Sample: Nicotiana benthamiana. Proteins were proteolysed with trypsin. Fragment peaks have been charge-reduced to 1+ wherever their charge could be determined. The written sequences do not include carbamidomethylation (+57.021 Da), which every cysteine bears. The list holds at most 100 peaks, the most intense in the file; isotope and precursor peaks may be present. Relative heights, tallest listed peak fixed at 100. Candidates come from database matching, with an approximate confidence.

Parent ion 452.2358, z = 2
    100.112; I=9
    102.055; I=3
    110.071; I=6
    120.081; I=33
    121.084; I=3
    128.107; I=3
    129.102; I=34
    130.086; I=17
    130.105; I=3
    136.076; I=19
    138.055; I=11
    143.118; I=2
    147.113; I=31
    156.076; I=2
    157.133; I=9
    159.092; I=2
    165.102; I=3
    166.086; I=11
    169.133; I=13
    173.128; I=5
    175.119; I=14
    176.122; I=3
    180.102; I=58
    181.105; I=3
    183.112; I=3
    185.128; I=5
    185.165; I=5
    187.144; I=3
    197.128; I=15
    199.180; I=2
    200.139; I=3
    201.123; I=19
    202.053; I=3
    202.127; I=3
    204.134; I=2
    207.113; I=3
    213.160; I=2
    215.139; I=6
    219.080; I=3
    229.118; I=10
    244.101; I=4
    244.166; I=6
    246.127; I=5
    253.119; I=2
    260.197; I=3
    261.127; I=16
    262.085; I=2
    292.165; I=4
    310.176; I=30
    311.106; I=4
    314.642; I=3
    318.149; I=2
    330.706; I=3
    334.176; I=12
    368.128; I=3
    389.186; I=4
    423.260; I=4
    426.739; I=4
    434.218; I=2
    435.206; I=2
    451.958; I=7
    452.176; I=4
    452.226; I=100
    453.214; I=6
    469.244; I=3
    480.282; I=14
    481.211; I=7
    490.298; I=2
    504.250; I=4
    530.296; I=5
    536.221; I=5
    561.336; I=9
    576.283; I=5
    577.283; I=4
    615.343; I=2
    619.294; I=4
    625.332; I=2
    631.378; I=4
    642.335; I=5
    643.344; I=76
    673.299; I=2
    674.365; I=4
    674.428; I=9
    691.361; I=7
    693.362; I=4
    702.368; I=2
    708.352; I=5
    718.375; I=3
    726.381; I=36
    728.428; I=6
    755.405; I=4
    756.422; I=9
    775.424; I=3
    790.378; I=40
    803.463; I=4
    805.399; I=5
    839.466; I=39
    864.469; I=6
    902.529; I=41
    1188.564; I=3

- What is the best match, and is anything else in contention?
  LM[Oxidation]YGIYK [95%]

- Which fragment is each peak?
  643.344 -> y5 | 790.378 -> y6 | 726.381 -> y6-CH4SO | 129.102 -> y1-H2O | 147.113 -> y1 | 310.176 -> y2 | 136.076 -> Y immonium | 130.086 -> y1-NH3 | 261.127 -> b2 | 197.128 -> b2-CH4SO | 480.282 -> y4 | 334.176 -> int(YGI) | 481.211 -> b4 | 453.214 -> a4 | 530.296 -> b5-CH4SO | 576.283 -> b5-H2O | 423.260 -> y3 | 693.362 -> b6-CH4SO | 292.165 -> y2-H2O | 577.283 -> b5-H2O M+1 | 368.128 -> int(M[Oxidation]YG) | 130.105 -> y1-H2O M+1

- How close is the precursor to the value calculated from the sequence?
  The calculated m/z is 452.2359, so the error is -0.1 ppm.